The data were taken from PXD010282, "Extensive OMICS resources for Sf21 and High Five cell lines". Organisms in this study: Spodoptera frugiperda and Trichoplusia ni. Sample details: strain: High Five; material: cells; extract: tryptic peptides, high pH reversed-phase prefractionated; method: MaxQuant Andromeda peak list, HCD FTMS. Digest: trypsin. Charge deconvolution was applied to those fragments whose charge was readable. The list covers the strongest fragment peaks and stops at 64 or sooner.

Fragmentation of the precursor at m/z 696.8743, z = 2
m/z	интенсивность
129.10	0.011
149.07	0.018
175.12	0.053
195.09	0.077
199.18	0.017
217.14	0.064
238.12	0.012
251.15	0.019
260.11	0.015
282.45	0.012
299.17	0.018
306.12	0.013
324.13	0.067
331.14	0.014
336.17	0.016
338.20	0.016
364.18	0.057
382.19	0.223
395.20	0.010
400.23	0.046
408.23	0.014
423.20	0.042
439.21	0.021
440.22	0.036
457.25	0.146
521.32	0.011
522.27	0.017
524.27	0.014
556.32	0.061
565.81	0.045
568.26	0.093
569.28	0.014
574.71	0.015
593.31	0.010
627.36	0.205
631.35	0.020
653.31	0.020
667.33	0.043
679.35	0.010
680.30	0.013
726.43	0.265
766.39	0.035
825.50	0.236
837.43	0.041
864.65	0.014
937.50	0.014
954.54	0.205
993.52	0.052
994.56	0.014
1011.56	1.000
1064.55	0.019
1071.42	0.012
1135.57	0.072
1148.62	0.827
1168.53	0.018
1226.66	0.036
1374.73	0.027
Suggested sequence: MLHGEVVAVGPGAR (99%)
Calculated monoisotopic mass: 1391.7344 Da | Precursor mass error: -0.2 ppm | Cleavages seen: 11 of 13 | Protein: 10 kDa heat shock protein, mitochondrial (Hsp10, A0A7G9U7K3) | Location: 41-54 | Observed mass: 1391.734 Da | Residues whose order the peaks leave open: P11-A13
Annotation:
175.12  y1
195.09  int. HG
217.14  a2
251.15  int. LH
306.12  int. HGE-18
324.13  int. HGE
364.18  b3-18
382.19  b3
400.23  y4
423.20  int. HGEV
439.21  b4
440.22  y5-17
457.25  y5
556.32  y6
565.81  y12-18^2
568.26  b5
627.36  y7
631.35  y13^2
667.33  b6
726.43  y8
766.39  b7
825.50  y9
837.43  b8
954.54  y10
993.52  b10
1011.56  y11
1148.62  y12